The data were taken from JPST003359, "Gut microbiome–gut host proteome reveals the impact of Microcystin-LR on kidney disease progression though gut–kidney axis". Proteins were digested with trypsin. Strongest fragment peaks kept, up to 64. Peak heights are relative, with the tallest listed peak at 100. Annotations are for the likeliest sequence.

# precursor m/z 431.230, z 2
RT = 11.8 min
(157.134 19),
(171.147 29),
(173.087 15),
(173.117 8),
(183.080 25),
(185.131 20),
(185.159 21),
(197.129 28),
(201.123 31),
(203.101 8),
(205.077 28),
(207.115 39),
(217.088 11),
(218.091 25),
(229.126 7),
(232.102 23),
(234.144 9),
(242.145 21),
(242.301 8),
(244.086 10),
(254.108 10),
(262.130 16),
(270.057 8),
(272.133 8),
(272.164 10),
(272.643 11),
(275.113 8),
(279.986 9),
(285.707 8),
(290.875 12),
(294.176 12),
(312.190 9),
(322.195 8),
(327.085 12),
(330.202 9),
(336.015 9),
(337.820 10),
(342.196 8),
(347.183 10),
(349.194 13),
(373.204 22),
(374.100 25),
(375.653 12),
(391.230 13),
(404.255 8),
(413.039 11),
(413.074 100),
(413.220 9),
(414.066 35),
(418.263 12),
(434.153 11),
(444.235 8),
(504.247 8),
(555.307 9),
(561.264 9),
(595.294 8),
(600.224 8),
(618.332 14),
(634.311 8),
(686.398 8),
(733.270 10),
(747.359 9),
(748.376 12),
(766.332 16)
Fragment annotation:
  418.263 y3
  444.235 b4
  618.332 y5
Likeliest peptide: SREARSR - tentative, 55%; else another sequence or form - tentative, 45%
Neutral mass: 860.445 Da